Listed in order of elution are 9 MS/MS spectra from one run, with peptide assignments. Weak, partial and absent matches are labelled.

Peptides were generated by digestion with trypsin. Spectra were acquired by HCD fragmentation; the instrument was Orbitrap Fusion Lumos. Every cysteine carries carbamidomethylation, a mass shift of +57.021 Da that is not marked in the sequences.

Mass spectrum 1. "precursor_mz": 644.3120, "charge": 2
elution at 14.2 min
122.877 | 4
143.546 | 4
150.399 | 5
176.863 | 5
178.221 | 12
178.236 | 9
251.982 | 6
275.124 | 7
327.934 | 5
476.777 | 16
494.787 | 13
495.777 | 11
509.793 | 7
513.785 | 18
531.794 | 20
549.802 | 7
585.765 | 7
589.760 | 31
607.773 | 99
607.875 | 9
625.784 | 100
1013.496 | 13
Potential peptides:
1. HHPENMGGRPR | 0.60
2. other | 0.40
Peak labels:
ion	m/z
y9	1013.496
b2	275.124

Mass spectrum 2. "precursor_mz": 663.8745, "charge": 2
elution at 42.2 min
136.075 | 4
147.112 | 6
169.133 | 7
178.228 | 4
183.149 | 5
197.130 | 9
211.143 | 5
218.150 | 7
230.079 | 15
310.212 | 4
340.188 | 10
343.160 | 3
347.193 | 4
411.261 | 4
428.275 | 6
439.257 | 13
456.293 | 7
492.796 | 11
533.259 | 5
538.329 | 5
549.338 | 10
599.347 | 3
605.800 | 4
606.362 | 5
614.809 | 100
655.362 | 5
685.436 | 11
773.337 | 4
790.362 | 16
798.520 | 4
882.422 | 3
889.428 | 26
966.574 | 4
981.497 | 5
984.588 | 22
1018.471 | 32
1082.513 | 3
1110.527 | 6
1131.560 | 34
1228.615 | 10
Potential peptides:
1. VPLKVQEADEAK | 0.90
Molecular formula: C58H99N15O20 | Cleavages seen: 8 of 11 | Order not fixed by the main ion series: V1-P2, Q6-E7, A8-D9
Peak labels:
ion	m/z
y1	147.112
y2	218.150
y3	347.193
y5	533.259
y7	790.362
y8	889.428
b2	197.130
b3	310.212
y7-17	773.337
a2	169.133
p-17^2	655.362

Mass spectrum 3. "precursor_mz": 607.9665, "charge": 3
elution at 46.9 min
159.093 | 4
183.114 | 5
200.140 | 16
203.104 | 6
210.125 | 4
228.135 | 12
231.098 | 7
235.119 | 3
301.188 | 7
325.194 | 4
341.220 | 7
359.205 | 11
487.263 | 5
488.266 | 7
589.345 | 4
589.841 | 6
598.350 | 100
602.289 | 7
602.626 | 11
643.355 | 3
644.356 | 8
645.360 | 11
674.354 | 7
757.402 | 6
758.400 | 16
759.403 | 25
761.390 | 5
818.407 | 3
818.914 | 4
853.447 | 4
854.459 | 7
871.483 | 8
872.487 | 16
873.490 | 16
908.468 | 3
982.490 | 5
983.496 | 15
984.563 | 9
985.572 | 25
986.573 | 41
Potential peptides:
1. WDLQHPHPHPFEPGK | 0.90
Molecular formula: C86H116N24O21 | Cleavages seen: 4 of 14 | Order not fixed by the main ion series: D2-H7, P8-H9, P10-E12, P13-K15
Peak labels:
ion	m/z
y3	301.188
y6	674.354
y8	908.468
y14^2	818.407
p-17^3	602.289
W immonium	159.093
p-17^3 M+1	602.626
y14^2 M+1	818.914

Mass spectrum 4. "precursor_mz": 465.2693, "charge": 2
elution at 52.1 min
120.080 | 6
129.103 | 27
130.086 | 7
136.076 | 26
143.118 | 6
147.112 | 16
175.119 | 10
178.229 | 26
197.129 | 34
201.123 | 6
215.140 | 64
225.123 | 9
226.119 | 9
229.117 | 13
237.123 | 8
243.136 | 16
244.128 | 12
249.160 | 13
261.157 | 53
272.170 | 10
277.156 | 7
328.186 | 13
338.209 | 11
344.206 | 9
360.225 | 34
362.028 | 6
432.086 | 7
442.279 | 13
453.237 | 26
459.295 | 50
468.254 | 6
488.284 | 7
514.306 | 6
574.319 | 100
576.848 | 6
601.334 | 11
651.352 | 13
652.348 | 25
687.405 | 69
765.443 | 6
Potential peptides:
1. ELLDVVNK | 0.99
Molecular formula: C41H72N10O14 | Cleavages seen: 6 of 7 | Order not fixed by the main ion series: E1-L2
Peak labels:
ion	m/z
y1	147.112
y2	261.157
y3	360.225
y4	459.295
y5	574.319
y6	687.405
y6^2	344.206
b2	243.136
y1-18	129.103
y1-17	130.086
y2-17	244.128
b2-18	225.123
b3-18	338.209
b4-18	453.237
a2	215.140
int LD-28	201.123
int LD	229.117
int LDV	328.186

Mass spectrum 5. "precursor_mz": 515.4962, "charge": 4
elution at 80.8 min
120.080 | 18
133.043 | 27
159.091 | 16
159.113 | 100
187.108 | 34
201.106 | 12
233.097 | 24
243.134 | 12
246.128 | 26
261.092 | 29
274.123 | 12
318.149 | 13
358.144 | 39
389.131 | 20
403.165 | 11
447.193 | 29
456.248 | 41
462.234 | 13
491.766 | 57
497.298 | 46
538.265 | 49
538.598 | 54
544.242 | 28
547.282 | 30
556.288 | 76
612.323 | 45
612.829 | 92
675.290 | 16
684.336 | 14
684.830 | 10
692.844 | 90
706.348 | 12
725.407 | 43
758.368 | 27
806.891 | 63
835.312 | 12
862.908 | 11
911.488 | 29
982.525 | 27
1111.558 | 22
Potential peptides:
1. SVMEPMCLEAWLDGHRK | 0.99
Molecular formula: C88H139N25O26S3 | Cleavages seen: 12 of 16 | Order not fixed by the main ion series: S1-V2, G14-K17
Peak labels:
ion	m/z
y4	497.298
y5	612.323
y6	725.407
y7	911.488
y7^2	456.248
y8	982.525
y8^2	491.766
y9	1111.558
y9^2	556.288
y10^2	612.829
y11^2	692.844
y11^3	462.234
y12^2	758.368
y13^2	806.891
y13^3	538.265
b2	187.108
b3	318.149
b4	447.193
b5	544.242
b6	675.290
b7	835.312
y9-18^2	547.282
y11-17^2	684.336
y14-17^2	862.908
a2	159.113
int ME-28	233.097
int LE	243.134
int CL-28	246.128
int ME	261.092
int CL	274.123
int MEP	358.144
int PMC	389.131
int CLE	403.165
C(cam) immonium	133.043
W immonium	159.091
y13^3 M+1	538.598

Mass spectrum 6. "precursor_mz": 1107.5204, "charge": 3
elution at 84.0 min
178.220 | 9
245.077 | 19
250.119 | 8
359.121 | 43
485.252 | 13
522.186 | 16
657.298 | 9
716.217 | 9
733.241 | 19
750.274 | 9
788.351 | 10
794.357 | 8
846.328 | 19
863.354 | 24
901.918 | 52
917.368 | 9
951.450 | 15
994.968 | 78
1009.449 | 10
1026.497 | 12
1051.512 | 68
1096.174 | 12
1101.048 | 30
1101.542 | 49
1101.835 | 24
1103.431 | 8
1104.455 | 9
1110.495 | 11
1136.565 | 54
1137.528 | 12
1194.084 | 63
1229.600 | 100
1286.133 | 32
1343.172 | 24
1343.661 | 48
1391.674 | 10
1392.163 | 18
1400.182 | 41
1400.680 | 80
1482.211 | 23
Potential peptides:
1. DENYNNLADAVISVGGINHDVTSGAHGDYFR | 0.99
Molecular formula: C142H210N42O51 | Cleavages seen: 19 of 30 | Order not fixed by the main ion series: D1-E2, G15-I17, N18-V21, S23-A25, G27-D28, Y29-R31
Peak labels:
ion	m/z
y3	485.252
y5	657.298
y6	794.357
y9	1009.449
y10	1110.495
y14^2	788.351
y17^2	901.918
y18^2	951.450
y19^2	994.968
y20^2	1051.512
y21^2	1101.048
y22^2	1136.565
y23^2	1194.084
y24^2	1229.600
y25^2	1286.133
y26^2	1343.172
y27^2	1400.182
b2	245.077
b3	359.121
b4	522.186
b6	750.274
b7	863.354
y27-17^2	1391.674
b6-17	733.241
b7-17	846.328
b8-17	917.368
b10-17	1103.431
p-17^3	1101.835
y21^2 M+1	1101.542
y27^2 M+1	1400.680

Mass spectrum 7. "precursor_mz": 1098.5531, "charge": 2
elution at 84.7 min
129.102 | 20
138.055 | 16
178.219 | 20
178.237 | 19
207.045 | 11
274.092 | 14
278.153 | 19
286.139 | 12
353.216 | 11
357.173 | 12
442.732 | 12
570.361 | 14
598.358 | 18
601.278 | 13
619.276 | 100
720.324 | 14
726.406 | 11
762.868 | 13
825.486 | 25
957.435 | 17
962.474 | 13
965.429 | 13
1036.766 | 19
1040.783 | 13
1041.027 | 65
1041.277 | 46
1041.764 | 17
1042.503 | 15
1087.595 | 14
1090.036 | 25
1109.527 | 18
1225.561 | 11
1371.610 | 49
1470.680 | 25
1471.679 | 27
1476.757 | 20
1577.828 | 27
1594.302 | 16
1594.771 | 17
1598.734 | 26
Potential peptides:
1. IKENIQVFDFELTPEDMK | 0.90
Molecular formula: C99H154N22O32S | Cleavages seen: 7 of 17 | Order not fixed by the main ion series: I1-I5, F8-D9, F10-L12, P14-D16, M17-K18
Peak labels:
ion	m/z
y2	278.153
y5	619.276
y6	720.324
y9	1109.527
y11	1371.610
y12	1470.680
y13	1598.734
b5	598.358
b6	726.406
b7	825.486
b9	1087.595
b12	1476.757
b13	1577.828
y1-18	129.102
b3-18	353.216
a5	570.361
p-17^2	1090.036
y12 M+1	1471.679

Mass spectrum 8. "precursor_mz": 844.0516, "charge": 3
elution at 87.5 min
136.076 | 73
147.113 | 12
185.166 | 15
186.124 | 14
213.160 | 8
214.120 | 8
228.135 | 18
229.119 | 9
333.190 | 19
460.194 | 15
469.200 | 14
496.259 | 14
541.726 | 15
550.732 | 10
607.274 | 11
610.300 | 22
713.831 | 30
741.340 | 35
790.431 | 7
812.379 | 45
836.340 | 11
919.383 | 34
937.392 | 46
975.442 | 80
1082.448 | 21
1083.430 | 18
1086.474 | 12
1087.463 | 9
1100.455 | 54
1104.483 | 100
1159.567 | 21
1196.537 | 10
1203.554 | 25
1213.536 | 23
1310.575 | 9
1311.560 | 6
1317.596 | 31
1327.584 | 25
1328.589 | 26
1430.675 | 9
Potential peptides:
1. YPTDTGSNTYLNVEYAMNYWK | 0.85
2. PYTDTGSNTYLNVEYAMNYWK | 0.10
The peaks leave doubt about the order of one residue pair.
Molecular formula: C115H160N26O37S | Cleavages seen: 13 of 20 | Order not fixed by the main ion series: Y1-N8
Peak labels, taking the likeliest candidate:
ion	m/z
y1	147.113
y2	333.190
y3	496.259
y4	610.300
y5	741.340
y6	812.379
y7	975.442
y8	1104.483
y9	1203.554
y10	1317.596
y11	1430.675
b8	836.340
b9	937.392
b10	1100.455
b11	1213.536
b12	1327.584
y8-18	1086.474
y8-17	1087.463
b9-18	919.383
b10-18	1082.448
b10-17	1083.430
int NV-28	186.124
int NV	214.120
int LN	228.135
int VE	229.119
Y immonium	136.076
b12 M+1	1328.589

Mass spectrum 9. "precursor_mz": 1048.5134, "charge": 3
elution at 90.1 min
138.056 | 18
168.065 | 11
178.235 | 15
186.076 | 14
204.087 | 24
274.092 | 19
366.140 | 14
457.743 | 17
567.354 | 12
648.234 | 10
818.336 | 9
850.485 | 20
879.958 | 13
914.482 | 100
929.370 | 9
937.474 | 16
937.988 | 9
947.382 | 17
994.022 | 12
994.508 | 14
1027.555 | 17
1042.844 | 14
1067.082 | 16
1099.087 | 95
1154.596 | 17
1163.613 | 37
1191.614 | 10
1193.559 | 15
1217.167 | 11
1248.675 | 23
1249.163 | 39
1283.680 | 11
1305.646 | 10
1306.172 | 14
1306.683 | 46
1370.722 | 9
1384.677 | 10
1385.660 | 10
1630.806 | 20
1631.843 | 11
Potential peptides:
1. GMTDQDGLEPIIDKPLDDYLPLEM[+15.9949]VGPR | 0.90
Molecular formula: C137H219N33O47S2 | Cleavages seen: 11 of 27 | Order not fixed by the main ion series: G1-Q5, G7-L8, P10-I11, P15-D17, D18-Y19, P21-R28
Peak labels:
ion	m/z
y8	914.482
y8^2	457.743
y9	1027.555
y11	1305.646
y14	1630.806
y15^2	879.958
y16^2	937.474
y17^2	994.022
y19^2	1099.087
y20^2	1163.613
y22^2	1248.675
y23^2	1306.172
b6	648.234
b8	818.336
b9	947.382
y8-64	850.485
y19-64^2	1067.082
y20-18^2	1154.596
b9-18	929.370
p-17^3	1042.844
int PIIDK	567.354